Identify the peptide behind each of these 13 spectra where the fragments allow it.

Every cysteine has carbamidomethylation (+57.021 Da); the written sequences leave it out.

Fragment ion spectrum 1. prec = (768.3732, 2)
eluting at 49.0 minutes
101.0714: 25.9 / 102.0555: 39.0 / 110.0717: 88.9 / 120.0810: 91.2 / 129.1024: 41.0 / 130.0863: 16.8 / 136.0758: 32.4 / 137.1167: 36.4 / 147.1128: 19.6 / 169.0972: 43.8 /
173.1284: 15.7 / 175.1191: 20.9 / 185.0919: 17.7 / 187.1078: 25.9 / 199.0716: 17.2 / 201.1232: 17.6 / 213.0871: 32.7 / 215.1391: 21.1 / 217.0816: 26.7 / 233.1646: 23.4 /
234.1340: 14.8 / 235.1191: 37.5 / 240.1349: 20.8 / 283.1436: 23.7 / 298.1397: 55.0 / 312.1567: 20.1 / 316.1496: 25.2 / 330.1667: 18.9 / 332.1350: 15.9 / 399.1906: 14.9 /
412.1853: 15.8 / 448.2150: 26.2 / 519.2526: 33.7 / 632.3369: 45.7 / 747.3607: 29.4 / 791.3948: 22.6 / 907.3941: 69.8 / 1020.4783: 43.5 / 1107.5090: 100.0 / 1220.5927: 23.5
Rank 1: VSELSLCDLAGSER (0.99)
Annotated peaks: 1107.51 y10, 907.39 y8, 298.14 b3-H2O, 632.34 y6, 169.10 b2-H2O, 1020.48 y9, 102.06 imm E, 519.25 y5, 747.36 y7, 217.08 internal SE, 448.22 y4, 187.11 b2, 316.15 b3, 1220.59 y11, 175.12 y1, 312.16 internal SEL-H2O, 330.17 internal SEL, 201.12 internal LS, 199.07 internal SE-H2O, 173.13 internal LS-CO

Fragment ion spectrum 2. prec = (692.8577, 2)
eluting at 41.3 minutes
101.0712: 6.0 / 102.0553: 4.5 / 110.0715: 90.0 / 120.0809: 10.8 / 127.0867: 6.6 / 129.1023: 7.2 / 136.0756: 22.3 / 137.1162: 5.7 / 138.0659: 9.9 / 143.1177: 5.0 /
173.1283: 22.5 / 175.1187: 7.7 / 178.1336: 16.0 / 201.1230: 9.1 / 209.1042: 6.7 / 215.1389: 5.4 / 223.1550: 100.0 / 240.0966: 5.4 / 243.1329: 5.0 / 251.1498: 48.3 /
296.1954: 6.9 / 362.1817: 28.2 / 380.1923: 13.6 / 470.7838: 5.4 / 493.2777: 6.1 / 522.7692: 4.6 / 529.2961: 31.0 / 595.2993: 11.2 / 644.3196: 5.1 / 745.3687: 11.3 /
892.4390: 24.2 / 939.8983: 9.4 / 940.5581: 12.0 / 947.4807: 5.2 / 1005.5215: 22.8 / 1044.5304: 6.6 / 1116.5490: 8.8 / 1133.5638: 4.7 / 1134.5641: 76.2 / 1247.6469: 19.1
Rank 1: HLEIEKNAESSK (0.90)
Annotated peaks: 223.16 a2, 110.07 imm H, 1134.56 y10, 251.15 b2, 362.18 b3-H2O, 892.44 y8, 1005.52 y9, 1247.65 y11, 380.19 b3, 1116.55 y10-H2O, 129.10 y1-H2O, 493.28 b4, 215.14 internal LE-CO, 243.13 internal LE, 1133.56 b10-H2O, 102.06 imm E

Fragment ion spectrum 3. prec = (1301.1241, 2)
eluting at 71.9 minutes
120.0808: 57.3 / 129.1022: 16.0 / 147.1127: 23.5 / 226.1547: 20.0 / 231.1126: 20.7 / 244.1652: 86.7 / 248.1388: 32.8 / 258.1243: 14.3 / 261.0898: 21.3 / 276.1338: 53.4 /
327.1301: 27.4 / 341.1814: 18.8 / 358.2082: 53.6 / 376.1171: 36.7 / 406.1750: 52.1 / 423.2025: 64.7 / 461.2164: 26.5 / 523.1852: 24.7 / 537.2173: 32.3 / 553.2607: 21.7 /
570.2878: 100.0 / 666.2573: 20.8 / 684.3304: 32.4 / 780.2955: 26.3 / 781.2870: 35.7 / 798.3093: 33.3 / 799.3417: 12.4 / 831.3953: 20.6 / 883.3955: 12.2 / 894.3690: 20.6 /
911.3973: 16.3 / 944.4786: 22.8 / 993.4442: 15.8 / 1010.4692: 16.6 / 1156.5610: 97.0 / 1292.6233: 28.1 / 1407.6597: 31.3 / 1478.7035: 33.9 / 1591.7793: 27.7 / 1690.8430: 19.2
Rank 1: QFFMEDIVLANHPDIFNPDNPK (0.99)
Annotated peaks: 570.29 y5, 1156.56 y10, 244.17 y2, 423.20 b3, 120.08 imm F, 358.21 y3, 276.13 b2, 406.18 b3-NH3, 376.12 internal MED, 781.29 b6-NH3, 1478.70 y13, 798.31 b6, 248.14 a2, 684.33 y6, 537.22 b4-NH3, 1407.66 y12, 1292.62 precursor-NH3^2+, 1591.78 y14, 327.13 internal NPD, 780.30 b6-H2O, 523.19 internal FMED, 147.11 y1, 944.48 y8, 553.26 y5-NH3, 261.09 internal ME, 666.26 b5-NH3, 831.40 y7, 894.37 b7-NH3, 226.15 y2-H2O, 1690.84 y15, 341.18 y3-NH3, 1010.47 b8, 911.40 b7, 129.10 y1-H2O, 993.44 b8-NH3, 258.12 b2-H2O, 883.40 a7

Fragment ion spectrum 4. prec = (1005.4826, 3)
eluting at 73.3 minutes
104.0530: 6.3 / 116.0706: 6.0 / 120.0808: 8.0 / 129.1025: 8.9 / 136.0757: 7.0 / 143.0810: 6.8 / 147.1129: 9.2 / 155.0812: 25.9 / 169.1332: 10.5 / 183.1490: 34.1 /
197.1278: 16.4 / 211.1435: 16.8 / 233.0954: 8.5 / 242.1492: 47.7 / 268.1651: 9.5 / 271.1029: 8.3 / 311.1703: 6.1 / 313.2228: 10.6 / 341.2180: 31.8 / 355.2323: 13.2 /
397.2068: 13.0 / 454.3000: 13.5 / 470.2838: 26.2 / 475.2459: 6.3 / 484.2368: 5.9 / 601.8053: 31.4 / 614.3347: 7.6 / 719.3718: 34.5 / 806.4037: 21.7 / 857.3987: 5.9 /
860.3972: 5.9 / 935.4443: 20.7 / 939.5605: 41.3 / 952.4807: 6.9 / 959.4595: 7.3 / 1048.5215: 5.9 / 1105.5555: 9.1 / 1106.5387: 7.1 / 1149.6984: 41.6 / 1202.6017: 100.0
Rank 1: AAVVLCMDVGFTM(ox)SNSIPGIESPFEQAK (0.98)
Annotated peaks: 1202.60 y11, 242.15 b3, 719.37 y6, 183.15 internal IP-CO, 341.22 b4, 601.81 y11^2+, 155.08 internal PG, 806.40 y7, 935.44 y8, 211.14 internal IP, 454.30 b5, 397.21 internal PGIE, 313.22 a4, 268.17 internal IPG, 147.11 y1, 1105.56 y10, 129.10 y1-H2O, 120.08 imm F, 614.33 b6, 959.46 b9, 143.08 b2, 475.25 y4, 104.05 imm M, 1048.52 y9, 484.24 internal PGIES, 860.40 b8

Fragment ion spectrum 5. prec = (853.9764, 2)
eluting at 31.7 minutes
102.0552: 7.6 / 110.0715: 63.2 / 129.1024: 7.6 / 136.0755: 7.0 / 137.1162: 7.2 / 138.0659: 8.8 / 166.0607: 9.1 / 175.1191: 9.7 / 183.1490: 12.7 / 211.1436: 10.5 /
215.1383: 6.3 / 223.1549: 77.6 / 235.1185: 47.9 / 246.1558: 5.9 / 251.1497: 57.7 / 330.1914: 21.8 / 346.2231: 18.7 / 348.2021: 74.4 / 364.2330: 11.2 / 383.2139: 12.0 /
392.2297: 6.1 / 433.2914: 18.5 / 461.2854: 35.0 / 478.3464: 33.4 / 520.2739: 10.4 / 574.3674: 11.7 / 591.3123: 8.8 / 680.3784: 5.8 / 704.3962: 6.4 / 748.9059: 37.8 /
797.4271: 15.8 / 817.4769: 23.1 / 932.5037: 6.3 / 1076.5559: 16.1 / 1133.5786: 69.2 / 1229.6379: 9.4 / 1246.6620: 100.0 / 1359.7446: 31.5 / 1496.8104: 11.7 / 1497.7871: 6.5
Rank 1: LPHIIGGSDLIAHHAR (0.99)
Annotated peaks: 1246.66 y12, 223.15 internal HI-CO, 348.20 b3, 1133.58 y11, 110.07 imm H, 251.15 internal HI, 235.12 internal PH, 748.91 y14^2+, 461.29 b4, 1359.74 y13, 817.48 y7, 330.19 b3-H2O, 433.29 a4, 1076.56 y10, 797.43 y15^2+, 183.15 a2, 383.21 y3, 1496.81 y14, 574.37 b5, 364.23 internal HII, 211.14 b2, 520.27 y4, 175.12 y1, 1229.64 y12-NH3, 591.31 y5, 704.40 y6, 932.50 y8, 246.16 y2, 680.38 y13^2+

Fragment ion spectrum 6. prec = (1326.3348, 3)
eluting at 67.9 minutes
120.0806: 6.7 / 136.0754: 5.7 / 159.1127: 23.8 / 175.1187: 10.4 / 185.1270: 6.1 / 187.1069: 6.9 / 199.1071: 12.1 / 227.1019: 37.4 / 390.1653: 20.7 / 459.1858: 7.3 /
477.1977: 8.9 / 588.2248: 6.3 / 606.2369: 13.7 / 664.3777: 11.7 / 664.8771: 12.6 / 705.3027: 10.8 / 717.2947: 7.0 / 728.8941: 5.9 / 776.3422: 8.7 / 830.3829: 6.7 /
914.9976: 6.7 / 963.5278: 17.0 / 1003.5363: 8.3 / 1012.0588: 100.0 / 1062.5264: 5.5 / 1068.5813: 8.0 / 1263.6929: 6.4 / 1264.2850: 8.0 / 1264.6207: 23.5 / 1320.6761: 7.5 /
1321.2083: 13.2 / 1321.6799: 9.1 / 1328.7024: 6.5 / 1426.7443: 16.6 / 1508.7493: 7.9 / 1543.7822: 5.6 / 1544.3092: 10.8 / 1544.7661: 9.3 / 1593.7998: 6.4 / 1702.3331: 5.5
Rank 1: SVPEYSEVAYPDYFGHIPPPFKEPILERPYGVQR (0.90)
Annotated peaks: 1012.06 y17^2+, 227.10 internal PE, 159.11 a2, 390.17 internal PEY, 963.53 y16^2+, 1426.74 y24^2+, 606.24 internal PEYSE, 664.88 y11^2+ isotope, 199.11 internal PE-CO, 664.38 y11^2+, 705.30 internal PEYSEV, 175.12 y1, 477.20 internal PEYS, 1003.54 y17-NH3^2+, 1068.58 y18^2+, 1320.68 precursor-NH3^3+, 717.29 internal PDYFGH, 187.11 b2, 915.00 y15^2+, 120.08 imm F, 728.89 y12^2+, 136.08 imm Y, 1543.78 y26^2+

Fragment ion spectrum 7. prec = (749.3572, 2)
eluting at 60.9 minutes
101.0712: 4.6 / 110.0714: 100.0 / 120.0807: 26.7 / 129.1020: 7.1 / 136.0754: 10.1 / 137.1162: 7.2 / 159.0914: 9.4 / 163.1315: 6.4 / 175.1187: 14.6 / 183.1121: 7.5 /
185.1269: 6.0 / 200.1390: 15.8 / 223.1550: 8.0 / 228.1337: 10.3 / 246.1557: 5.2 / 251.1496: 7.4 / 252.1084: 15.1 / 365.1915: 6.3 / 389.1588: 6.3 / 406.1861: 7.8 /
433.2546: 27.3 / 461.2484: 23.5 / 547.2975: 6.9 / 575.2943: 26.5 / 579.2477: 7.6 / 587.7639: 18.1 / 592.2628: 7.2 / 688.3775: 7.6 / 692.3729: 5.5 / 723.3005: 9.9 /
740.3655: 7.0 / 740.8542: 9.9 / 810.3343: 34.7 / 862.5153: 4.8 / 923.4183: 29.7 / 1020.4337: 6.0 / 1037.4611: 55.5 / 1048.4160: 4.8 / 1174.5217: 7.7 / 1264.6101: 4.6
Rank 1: (pyro)-QVLHNLSMWCAR (0.99)
Annotated peaks: 110.07 imm H, 1037.46 y8, 810.33 y6, 923.42 y7, 433.25 a4, 575.29 b5, 461.25 b4, 587.76 y9^2+, 200.14 internal NL-CO, 252.11 internal HN, 175.12 y1, 228.13 internal NL, 723.30 y5, 159.09 imm W, 223.16 internal LH-CO, 406.19 y3, 1174.52 y9, 688.38 b6, 579.25 y9-NH3^2+, 183.11 a2, 251.15 internal LH, 592.26 y4, 547.30 a5, 389.16 y3-NH3, 365.19 internal LHN, 1020.43 y8-NH3, 246.16 y2, 101.07 imm Q

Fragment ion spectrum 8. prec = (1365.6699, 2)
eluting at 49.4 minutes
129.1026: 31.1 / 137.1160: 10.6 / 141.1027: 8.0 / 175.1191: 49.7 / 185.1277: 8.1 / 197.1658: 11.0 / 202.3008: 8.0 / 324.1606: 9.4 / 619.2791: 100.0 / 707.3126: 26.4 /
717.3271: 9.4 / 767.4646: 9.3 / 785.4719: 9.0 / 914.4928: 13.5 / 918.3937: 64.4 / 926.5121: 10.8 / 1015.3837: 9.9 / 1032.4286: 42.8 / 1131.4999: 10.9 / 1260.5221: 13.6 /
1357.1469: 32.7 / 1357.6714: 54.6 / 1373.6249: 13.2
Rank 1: KIEISTIASNYHLEVNPSDAGNSDR (0.90)
Annotated peaks: 619.28 y6, 918.39 y9, 175.12 y1, 1032.43 y10, 1357.15 precursor-NH3^2+, 1260.52 y12, 1373.62 y13, 1131.50 y11, 926.51 b9-NH3, 767.46 b7-H2O, 785.47 b7, 185.13 internal IA

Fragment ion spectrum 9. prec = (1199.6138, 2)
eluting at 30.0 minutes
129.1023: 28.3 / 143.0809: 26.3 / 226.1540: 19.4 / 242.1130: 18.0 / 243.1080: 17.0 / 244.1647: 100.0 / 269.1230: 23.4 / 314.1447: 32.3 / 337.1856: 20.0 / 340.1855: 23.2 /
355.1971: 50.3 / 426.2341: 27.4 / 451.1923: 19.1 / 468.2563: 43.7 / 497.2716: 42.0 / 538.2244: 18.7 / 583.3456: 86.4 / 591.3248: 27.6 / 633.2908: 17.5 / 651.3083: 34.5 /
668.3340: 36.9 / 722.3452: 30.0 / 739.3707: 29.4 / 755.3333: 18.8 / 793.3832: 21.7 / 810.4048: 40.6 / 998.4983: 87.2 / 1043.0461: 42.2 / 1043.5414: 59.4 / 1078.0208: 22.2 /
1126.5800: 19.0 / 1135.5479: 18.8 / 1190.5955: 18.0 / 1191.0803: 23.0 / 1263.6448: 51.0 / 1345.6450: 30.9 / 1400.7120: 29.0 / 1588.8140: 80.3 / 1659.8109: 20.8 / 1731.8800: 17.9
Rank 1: AAGNPGSLAAPIDHKPCSAPLEPK (0.90)
Annotated peaks: 244.16 y2, 998.50 y9, 583.35 y5, 1588.81 y14, 1043.54 y20^2+ isotope, 1263.64 y11, 355.20 y3-H2O, 1043.05 y20^2+, 497.27 internal PGSLAA, 810.40 b10, 668.33 b8, 651.31 b8-NH3, 314.14 b4, 722.35 b9-NH3, 739.37 b9, 1400.71 b15, 129.10 y1-H2O, 591.32 internal PIDHK, 426.23 internal PGSLA, 143.08 b2, 269.12 internal GNP, 340.19 internal PLE, 1191.08 precursor-NH3^2+, 1078.02 b22^2+, 793.38 b10-NH3, 226.15 y2-H2O, 451.19 b6-NH3, 1126.58 y10, 538.22 b7-NH3, 242.11 internal PGS, 1190.60 precursor-H2O^2+, 243.11 internal AGN

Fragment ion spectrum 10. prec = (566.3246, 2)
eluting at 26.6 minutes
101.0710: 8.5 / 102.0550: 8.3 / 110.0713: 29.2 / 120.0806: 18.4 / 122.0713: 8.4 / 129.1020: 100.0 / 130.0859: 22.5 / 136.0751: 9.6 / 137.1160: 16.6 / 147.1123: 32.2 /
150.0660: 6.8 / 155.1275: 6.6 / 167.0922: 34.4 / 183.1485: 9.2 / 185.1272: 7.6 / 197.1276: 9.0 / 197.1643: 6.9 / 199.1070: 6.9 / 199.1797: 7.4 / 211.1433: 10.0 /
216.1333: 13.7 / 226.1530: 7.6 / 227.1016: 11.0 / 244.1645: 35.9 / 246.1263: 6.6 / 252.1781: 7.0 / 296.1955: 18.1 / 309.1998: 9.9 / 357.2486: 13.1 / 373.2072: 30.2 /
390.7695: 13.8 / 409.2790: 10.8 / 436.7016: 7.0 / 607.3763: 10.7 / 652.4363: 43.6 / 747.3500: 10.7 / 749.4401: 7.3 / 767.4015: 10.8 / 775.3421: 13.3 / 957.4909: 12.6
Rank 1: KLEAFAVPEK (0.60)
Annotated peaks: 129.10 y1-H2O, 147.11 y1, 373.21 y3, 130.09 y1-NH3, 120.08 imm F, 102.06 imm E

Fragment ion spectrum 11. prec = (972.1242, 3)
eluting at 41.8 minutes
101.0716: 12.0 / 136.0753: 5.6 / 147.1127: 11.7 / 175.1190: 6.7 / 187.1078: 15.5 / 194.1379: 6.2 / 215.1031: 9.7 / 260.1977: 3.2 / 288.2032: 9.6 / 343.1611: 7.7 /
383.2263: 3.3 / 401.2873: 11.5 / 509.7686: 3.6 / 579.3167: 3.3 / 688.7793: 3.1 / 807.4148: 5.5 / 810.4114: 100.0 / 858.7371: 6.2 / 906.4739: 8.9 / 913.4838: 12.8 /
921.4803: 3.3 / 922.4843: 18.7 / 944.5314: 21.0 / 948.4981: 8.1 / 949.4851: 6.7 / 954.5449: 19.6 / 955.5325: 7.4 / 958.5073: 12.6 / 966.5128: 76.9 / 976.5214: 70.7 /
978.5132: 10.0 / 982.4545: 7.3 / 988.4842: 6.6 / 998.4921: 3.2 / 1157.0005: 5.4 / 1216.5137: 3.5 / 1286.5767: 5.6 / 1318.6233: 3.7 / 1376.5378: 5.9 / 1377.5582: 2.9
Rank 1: DVQPPKQQPMIYICGECHTENEIK (0.90)
Annotated peaks: 187.11 a2, 101.07 imm Q, 147.11 y1, 215.10 b2, 343.16 b3, 1376.54 y11, 136.08 imm Y, 509.77 b9^2+, 1216.51 y10, 921.48 b8, 260.20 y2, 688.78 y11^2+

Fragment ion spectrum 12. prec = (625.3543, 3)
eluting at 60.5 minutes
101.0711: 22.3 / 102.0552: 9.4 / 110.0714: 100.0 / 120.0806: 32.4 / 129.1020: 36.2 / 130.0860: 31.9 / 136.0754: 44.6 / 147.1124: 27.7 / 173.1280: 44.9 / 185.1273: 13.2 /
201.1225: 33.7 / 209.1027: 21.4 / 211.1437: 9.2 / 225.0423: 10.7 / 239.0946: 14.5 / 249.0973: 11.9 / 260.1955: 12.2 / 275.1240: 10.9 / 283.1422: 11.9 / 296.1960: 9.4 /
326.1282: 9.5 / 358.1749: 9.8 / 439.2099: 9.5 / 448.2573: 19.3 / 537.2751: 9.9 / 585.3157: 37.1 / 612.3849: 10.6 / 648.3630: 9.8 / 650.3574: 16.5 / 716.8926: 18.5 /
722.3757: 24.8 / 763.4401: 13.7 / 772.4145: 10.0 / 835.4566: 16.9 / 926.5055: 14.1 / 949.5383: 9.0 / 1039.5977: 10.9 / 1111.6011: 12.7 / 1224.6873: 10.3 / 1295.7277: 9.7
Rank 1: ISLQHALYLLHHGMLK (0.99)
Annotated peaks: 110.07 imm H, 173.13 a2, 136.08 imm Y, 585.32 y5, 129.10 y1-H2O, 201.12 b2, 130.09 y1-NH3, 147.11 y1, 722.38 y6, 101.07 imm Q, 209.10 internal HA, 448.26 y4, 716.89 y12^2+, 835.46 y7, 650.36 b6, 926.51 b8, 763.44 b7, 185.13 internal AL, 1111.60 y9, 260.20 y2, 275.12 internal HH, 1039.60 b9, 1224.69 y10, 772.41 y13-NH3^2+, 648.36 y11^2+, 1295.73 y11, 439.21 internal HGML, 326.13 internal HGM, 296.20 b3-H2O

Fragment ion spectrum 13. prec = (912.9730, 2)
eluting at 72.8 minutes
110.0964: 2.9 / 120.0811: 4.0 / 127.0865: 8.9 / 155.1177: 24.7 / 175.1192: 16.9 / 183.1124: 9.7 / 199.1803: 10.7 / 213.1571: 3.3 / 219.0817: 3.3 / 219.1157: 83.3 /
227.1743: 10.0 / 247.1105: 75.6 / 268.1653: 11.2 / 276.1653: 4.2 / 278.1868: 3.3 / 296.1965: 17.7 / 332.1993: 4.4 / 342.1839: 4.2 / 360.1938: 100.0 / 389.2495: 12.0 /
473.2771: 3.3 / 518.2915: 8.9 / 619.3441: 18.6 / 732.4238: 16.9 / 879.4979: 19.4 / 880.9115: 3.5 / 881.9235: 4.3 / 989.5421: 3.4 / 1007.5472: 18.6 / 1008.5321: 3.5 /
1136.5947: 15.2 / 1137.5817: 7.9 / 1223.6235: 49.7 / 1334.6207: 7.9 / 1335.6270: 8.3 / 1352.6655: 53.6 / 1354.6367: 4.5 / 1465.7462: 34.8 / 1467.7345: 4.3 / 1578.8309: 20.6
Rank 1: M(ox)VLLESEQFLTELTR (0.99)
Annotated peaks: 360.19 b3, 219.12 a2, 247.11 b2, 1352.67 y11, 1223.62 y10, 1465.75 y12, 1578.83 y13, 879.50 y7, 619.34 y5, 1007.55 y8, 296.20 b3-CH4SO, 175.12 y1, 732.42 y6, 1136.59 y9, 389.25 y3, 199.18 internal LL-CO, 227.17 internal LL, 183.11 b2-CH4SO, 518.29 y4, 1335.63 y11-NH3, 332.20 a3, 342.18 b3-H2O, 276.17 y2, 120.08 imm F, 989.54 y8-H2O, 213.16 internal VL, 473.28 b4

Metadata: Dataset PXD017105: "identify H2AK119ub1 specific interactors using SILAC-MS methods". The sample material stems from Homo sapiens. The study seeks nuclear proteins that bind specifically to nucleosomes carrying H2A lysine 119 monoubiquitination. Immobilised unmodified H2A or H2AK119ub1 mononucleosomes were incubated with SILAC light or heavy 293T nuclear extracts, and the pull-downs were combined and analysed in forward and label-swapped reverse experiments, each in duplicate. The proteins underwent trypsin digestion. The instrument was Q Exactive, and the fragmentation method was HCD.